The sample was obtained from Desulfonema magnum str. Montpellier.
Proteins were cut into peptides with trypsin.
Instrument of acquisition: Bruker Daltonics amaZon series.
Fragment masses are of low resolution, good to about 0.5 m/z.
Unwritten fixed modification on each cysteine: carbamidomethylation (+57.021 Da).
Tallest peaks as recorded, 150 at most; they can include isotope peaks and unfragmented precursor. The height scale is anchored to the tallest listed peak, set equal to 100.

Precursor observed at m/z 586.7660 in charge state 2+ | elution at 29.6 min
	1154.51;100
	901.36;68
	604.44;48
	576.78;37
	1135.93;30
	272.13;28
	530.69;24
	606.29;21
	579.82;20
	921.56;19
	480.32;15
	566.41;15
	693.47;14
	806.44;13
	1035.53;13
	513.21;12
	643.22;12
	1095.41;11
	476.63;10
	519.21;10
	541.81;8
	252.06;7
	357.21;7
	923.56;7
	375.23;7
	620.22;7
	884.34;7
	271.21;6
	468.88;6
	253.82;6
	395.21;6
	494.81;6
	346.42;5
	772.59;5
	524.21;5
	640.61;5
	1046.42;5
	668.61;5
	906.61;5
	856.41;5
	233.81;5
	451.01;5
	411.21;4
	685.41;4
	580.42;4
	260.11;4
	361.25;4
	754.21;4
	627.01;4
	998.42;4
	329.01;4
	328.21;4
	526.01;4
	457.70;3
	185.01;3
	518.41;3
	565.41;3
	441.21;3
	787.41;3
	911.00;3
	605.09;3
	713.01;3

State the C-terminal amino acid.
R, that is, arginine.

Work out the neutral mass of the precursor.
1171.517 Da [(m/z − 1.00728) × 2].

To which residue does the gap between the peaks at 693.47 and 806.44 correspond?
Delta = 112.97; match: leucine or isoleucine (L/I) (residue mass 113.08).

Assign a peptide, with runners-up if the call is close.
{"HNDIYEEPR": "very high, 99%"}

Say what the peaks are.
- 252.06: b2
- 272.13: y2
- 480.32: b4
- 513.21: y4-NH3
- 518.41: y8²⁺
- 643.22: b5
- 693.47: y5
- 754.21: b6-H2O
- 806.44: y6
- 884.34: b7-NH3
- 901.36: b7
- 921.56: y7
- 998.42: b8
- 1035.53: y8

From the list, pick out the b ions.
b2, b4, b5, b7 and b8.

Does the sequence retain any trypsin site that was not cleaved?
None present.